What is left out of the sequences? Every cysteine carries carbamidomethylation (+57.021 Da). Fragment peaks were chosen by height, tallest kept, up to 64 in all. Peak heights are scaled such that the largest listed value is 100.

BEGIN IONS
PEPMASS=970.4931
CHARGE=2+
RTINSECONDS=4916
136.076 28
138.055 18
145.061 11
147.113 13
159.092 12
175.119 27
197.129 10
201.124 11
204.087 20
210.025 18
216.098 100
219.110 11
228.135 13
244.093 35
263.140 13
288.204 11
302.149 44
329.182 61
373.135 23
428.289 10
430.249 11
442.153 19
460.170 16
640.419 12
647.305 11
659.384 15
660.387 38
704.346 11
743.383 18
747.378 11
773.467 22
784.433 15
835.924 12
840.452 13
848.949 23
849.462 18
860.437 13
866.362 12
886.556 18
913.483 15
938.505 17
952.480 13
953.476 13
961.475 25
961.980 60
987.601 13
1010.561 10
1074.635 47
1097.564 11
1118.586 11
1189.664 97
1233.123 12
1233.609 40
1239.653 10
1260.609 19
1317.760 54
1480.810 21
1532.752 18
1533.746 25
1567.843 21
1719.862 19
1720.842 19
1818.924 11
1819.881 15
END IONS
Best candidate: NEESYKDSTLIMQLLR (near certain, 99%)
Theoretical neutral mass: 1938.9721 Da | Mass error: -0.2 ppm | Backbone bonds with an ion: 13 of 15 | Protein: 14-3-3 protein beta/alpha (YWHAB, P31946) | Residues: 209-224 | Observed mass: 1938.972 Da | Order not fixed by the main ion series: M12-L14
Explained peaks:
ion	m/z
y1	175.119
y2	288.204
y5	660.387
y6	773.467
y7	886.556
y8	987.601
y9	1074.635
y10	1189.664
y11	1317.760
y11^2	659.384
y12	1480.810
y13	1567.843
y13^2	784.433
y14^2	848.949
y15^2	913.483
b2	244.093
b3	373.135
b4	460.170
b7	866.362
b4-H2O	442.153
a2	216.098
precursor-NH3^2	961.980
Imm-Y	136.076

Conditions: The sample comes from Homo sapiens. Conditions of this sample: material: lung tissue; clinical group: lung adenocarcinoma tumor; method: nanoLC-MS/MS, Q Exactive Plus, data-dependent, label-free. The spectra were recorded with HCD fragmentation.